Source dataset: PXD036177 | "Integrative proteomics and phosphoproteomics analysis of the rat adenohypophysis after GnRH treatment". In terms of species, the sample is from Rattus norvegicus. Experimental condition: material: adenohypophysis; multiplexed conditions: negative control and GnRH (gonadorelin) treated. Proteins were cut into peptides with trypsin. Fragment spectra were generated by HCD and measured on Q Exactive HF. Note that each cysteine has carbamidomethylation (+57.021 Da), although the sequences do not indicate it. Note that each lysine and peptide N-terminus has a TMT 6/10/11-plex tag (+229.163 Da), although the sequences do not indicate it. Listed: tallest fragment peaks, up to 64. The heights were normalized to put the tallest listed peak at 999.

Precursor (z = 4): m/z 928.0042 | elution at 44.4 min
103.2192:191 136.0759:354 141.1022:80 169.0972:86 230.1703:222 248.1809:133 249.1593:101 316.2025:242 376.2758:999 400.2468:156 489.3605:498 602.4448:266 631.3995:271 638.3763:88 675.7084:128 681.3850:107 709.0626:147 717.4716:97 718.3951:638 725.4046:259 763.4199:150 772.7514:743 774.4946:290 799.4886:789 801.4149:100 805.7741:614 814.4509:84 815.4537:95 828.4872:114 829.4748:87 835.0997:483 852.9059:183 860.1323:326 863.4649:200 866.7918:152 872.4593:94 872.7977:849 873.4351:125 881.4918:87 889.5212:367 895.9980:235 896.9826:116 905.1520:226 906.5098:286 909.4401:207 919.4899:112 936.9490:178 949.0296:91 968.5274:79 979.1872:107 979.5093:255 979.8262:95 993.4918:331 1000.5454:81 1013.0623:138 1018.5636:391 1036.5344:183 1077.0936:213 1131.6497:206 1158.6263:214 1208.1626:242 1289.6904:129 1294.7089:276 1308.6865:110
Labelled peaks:
- 376.2758: y1
- 489.3605: y2
- 602.4448: y3
- 717.4716: y4
- 774.4946: y5
- 889.5212: y6
- 1018.5636: y7
- 1131.6497: y8
- 1294.7089: y9
- 949.0296: b13++
- 1013.0623: b14++
- 675.7084: b14+++
- 1077.0936: b15++
- 718.3951: b15+++
- 1158.6263: b16++
- 772.7514: b16+++
- 1208.1626: b17++
- 805.7741: b17+++
- 1289.6904: b18++
- 860.1323: b18+++
- 979.1872: b21+++
- 1036.5344: b23+++
- 1000.5454: y7-H2O
- 136.0759: imm Y
- 230.1703: cleaved tag
Best hit: RNPQKEEIIGSGEQQYVYIEDGDLIK, probability 90%
Chemical formula: C156[13C]12H269N38[15N]3O52 | Explained intensity: 50% | Cleavages seen: 13 of 25 | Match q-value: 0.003 | Protein's organism: Rattus norvegicus | Precursor neutral mass: 3707.988 Da